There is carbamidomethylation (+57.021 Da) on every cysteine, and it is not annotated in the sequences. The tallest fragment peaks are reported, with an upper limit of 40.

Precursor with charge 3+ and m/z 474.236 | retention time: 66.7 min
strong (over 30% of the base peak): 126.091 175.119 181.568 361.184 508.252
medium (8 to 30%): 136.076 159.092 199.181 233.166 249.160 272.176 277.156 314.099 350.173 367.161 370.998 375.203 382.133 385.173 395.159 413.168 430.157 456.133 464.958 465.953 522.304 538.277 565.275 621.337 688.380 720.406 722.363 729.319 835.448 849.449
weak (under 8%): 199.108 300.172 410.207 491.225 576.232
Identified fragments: 508.252 = y4; 361.184 = y3; 175.119 = y1; 159.092 = W immonium; 621.337 = y5; 272.176 = a2; 729.319 = b6; 430.157 = internal QDAD; 491.225 = y4-NH3; 300.172 = b2
Sequence: WIQDADALFGER
Confidence in the match: 0.99
Runners-up: none
PTMs: none
Chemical formula: C64H93N17O20
Calculated monoisotopic mass: 1419.6783 Da
Intensity explained: 35%
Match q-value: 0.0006
Source protein: Ribonucleoside-diphosphate reductase small chain 1 (RNR2, P09938)
Position in protein: 220-231
Species: Saccharomyces cerevisiae
Residues the ladder does not order: W1-I2, Q3-D6, G10-E11

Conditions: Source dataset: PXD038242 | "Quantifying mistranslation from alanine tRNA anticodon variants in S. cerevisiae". The sample was sourced from Saccharomyces cerevisiae. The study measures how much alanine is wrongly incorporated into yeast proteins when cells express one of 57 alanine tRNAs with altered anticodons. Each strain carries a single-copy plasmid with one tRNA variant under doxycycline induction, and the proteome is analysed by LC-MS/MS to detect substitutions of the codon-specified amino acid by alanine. Sample details: material: cells; medium: medium lacking leucine and uracil. The peptides result from digestion with trypsin. Instrument: Orbitrap Eclipse; fragmentation: HCD.